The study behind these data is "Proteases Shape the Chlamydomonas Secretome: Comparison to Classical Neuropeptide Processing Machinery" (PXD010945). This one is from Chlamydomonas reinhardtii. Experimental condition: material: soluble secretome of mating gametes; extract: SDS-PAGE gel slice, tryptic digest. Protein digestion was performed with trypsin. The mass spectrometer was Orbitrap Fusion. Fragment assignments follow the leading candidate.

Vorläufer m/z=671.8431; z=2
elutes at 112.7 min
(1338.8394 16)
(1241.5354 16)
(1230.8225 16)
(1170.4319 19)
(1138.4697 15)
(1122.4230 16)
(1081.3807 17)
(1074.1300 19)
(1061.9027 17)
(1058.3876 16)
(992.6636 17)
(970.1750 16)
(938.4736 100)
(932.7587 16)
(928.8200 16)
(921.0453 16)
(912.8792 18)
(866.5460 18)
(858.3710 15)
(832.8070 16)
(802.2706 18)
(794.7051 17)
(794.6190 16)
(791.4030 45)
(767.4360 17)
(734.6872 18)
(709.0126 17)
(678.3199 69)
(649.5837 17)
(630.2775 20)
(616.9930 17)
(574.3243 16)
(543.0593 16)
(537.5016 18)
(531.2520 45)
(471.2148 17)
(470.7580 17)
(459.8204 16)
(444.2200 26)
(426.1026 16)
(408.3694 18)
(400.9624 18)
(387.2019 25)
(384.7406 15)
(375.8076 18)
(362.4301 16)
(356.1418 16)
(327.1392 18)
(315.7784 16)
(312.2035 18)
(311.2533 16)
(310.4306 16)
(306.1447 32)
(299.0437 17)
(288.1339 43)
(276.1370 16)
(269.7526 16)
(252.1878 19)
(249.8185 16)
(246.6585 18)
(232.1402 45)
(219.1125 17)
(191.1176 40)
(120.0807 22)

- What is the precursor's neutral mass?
  1341.672 Da, obtained as 2 × (m/z − 1.00728).

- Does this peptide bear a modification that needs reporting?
  None.

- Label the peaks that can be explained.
  120.0807 imm. F, 191.1176 a2, 219.1125 b2, 232.1402 y2, 288.1339 b3-H2O, 306.1447 b3, 387.2019 b4-H2O, 444.2200 y4, 531.2520 y5, 678.3199 y6, 791.4030 y7, 938.4736 y8

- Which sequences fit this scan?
  AFSVFLFSPDGR - firm